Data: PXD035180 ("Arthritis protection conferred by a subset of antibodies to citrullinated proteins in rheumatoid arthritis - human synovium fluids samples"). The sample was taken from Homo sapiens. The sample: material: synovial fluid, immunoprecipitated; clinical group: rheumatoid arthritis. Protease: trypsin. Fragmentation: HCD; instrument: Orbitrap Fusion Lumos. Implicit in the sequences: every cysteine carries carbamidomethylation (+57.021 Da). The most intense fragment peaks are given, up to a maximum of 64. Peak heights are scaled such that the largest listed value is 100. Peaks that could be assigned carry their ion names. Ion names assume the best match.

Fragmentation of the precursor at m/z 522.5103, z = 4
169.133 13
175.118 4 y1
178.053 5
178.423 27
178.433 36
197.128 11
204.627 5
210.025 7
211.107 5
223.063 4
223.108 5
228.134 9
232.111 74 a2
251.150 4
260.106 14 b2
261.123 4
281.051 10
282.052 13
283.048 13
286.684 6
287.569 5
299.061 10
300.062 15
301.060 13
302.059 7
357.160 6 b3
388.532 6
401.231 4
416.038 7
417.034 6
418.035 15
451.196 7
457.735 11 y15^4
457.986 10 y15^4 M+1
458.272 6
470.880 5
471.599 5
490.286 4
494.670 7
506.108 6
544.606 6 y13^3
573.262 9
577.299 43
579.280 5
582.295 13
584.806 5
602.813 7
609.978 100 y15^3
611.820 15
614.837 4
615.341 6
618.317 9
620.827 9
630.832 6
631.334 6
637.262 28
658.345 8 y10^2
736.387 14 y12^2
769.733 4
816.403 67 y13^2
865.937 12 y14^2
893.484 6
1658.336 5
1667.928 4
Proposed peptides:
- CVPVCGVPREPFEEKQR (fairly confident, 90%)
Molecular formula: C89H143N27O27S2; Precursor error: +1.6 ppm; Intensity explained: 40%; Protein: Complement C1s subcomponent (C1S, P09871); Residues: 421-437; Protein's organism: Homo sapiens; Measured neutral mass: 2086.012 Da